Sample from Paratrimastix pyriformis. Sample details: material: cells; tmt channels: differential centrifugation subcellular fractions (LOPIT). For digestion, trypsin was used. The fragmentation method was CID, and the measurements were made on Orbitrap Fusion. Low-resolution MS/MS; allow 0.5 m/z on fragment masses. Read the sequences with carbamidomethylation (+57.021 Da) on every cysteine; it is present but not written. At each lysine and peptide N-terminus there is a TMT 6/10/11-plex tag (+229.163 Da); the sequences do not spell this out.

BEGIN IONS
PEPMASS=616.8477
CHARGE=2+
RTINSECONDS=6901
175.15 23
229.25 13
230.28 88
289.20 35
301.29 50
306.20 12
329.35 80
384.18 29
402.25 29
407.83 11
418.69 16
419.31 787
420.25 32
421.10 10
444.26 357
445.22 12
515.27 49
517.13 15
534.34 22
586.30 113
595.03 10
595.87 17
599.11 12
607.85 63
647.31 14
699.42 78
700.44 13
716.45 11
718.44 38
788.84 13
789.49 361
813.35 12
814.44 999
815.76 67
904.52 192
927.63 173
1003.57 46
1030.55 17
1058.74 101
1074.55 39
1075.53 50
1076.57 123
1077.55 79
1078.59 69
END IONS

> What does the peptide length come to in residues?
Its length is 9 residues.

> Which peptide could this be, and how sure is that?
VDAALDLMR - 99%

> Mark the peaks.
175.15 (y1) | 306.20 (y2) | 419.31 (y3) | 534.34 (y4) | 718.44 (y6) | 789.49 (y7) | 904.52 (y8) | 329.35 (b1) | 444.26 (b2) | 515.27 (b3) | 586.30 (b4) | 699.42 (b5) | 814.44 (b6) | 927.63 (b7) | 1058.74 (b8) | 289.20 (y2-17) | 402.25 (y3-17) | 301.29 (a1) | 607.85 (precursor-18^2) | 420.25 (y3 iso1) | 445.22 (b2 iso1)

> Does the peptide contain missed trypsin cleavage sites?
None.

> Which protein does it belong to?
F-actin-capping protein subunit beta (PAPYR_4330, A0ABQ8UK54), residues 5 to 13.

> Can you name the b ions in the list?
b1, b2, b3, b4, b5, b6, b7 and b8.

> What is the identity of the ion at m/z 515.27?
What appears at m/z 515.27 is b3, namely the first 3 residues (VDA), charge 1+.